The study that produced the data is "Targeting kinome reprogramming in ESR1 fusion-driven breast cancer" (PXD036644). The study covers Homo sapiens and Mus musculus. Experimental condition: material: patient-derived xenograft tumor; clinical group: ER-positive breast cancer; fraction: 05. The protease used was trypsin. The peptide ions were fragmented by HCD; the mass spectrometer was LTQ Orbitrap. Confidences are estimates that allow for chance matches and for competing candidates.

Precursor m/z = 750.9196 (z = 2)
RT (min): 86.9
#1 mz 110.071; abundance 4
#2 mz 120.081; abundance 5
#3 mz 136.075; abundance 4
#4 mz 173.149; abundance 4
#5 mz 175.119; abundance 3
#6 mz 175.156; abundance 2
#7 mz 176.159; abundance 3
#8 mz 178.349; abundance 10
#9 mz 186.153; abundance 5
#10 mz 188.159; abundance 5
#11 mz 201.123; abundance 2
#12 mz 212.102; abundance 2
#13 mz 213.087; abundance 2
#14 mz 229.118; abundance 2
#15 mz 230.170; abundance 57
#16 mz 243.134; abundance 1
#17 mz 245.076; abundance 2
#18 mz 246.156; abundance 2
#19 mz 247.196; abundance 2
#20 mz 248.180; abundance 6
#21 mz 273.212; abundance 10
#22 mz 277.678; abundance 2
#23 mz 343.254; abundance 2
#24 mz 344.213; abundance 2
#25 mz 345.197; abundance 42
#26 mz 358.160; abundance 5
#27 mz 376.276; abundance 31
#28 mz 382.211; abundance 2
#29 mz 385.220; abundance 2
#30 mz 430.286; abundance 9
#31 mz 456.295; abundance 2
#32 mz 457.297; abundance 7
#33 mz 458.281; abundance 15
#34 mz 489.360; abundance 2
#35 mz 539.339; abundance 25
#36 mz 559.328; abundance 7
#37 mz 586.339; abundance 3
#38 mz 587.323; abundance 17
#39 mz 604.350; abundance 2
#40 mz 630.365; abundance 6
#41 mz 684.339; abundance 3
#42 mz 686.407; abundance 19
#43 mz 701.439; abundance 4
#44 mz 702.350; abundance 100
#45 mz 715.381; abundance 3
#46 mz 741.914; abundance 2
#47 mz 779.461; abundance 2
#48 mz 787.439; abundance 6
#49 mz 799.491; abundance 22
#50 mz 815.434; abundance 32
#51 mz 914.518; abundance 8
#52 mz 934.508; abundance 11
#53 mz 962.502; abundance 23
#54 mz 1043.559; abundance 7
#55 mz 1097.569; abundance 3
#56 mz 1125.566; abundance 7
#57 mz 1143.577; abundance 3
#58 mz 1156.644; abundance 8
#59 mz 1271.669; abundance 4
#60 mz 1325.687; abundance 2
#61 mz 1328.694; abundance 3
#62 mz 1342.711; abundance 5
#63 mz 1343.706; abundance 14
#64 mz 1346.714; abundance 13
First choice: [TMT6plex]-DLEDLFYK[TMT6plex]
Estimated confidence: 99%
Modified residues: a TMT 6/10/11-plex tag on the N-terminus and a TMT 6/10/11-plex tag on K8 | Elemental formula: C65[13C]8H111N11[15N]2O20 | Cleavages seen: 7 of 7 | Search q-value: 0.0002 | Neutral mass: 1499.825 Da | Order taken from the database: none
Matched peaks:
imm F 120.081
imm Y 136.075
int DL-CO 201.123
int DL 229.118
tag ion 230.170
int LE 243.134
int ED 245.076
b1+ 345.197
int LED 358.160
y1+ 376.276
a2+ 430.286
b2+ 458.281
y2+ 539.339
a3+ 559.328
b3+ 587.323
b4-H2O+ 684.339
y3+ 686.407
b4+ 702.350
prec-H2O++ 741.914
a5+ 787.439
y4+ 799.491
b5+ 815.434
y5+ 914.518
a6+ 934.508
b6+ 962.502
y6+ 1043.559
a7+ 1097.569
b7+ 1125.566
y7+ 1156.644